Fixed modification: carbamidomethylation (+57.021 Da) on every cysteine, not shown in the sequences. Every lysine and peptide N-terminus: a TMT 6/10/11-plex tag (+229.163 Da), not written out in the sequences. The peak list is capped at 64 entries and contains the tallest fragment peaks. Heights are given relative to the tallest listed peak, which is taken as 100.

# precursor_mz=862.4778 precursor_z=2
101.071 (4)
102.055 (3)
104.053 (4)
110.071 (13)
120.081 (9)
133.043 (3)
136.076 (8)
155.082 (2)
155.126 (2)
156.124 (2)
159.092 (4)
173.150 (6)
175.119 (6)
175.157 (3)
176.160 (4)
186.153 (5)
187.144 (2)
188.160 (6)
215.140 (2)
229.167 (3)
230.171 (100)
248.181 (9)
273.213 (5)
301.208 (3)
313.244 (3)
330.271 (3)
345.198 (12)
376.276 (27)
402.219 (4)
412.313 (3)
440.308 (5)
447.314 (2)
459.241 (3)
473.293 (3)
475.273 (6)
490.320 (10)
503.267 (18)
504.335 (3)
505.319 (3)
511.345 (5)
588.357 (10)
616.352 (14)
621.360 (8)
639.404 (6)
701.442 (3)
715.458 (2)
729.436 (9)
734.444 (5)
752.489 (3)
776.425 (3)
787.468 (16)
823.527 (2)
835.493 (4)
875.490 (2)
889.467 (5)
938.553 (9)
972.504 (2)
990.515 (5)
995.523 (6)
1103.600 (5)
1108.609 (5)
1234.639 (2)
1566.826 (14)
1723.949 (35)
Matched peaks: 104.053 (imm M), 133.043 (imm C(cam)), 230.171 (cleaved tag), 345.198 (b1), 376.276 (y1), 402.219 (b2), 473.293 (y2-NH3), 475.273 (a3), 490.320 (y2), 503.267 (b3), 588.357 (a4), 616.352 (b4), 621.360 (y3), 701.442 (a5), 729.436 (b5), 734.444 (y4), 835.493 (y5), 889.467 (b6), 972.504 (b7-H2O), 990.515 (b7), 995.523 (y6), 1103.600 (b8), 1108.609 (y7), 1234.639 (b9), 1723.949 (precursor)
Proposed sequence: DGTILCTLMNK
P(correct): 99%
Competing matches: n/a
PTMs: only the fixed ones
Chemical formula: C68[13C]8H132N16[15N]2O22S2
Monoisotopic mass: 1722.9414 Da
Precursor mass error: -0.2 ppm
Explained intensity: 62%
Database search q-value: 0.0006
Protein: Calponin-2 (CNN2, Q99439)
Residues: 56-66
Taxon: Homo sapiens
Neutral mass: 1722.941 Da
Stretches of unproven order: none

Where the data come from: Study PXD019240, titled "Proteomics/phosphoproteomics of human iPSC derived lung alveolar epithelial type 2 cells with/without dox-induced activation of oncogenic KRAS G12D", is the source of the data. Source species: Homo sapiens. Tryptic digestion, TMT 10-plex labelling of eight samples, pooling, basic reversed-phase HPLC into 12 fractions; each fraction analysed directly for proteome and after phosphopeptide enrichment; HCD on Q Exactive HF-X; MaxQuant/Andromeda peak lists. Sample conditions: strain: iPSC line with NKX2-1 GFP and SFTPC tdTomato reporters; material: iPSC-derived alveolar epithelial type 2 cells; genotype: doxycycline-inducible KRAS G12D in AAVS1; extract: whole proteome; tmt mix: doxycycline vs vehicle. The digest was prepared with trypsin. Measured on Q Exactive HF-X. Where isotope peaks gave a fragment's charge, it was converted to its singly charged m/z.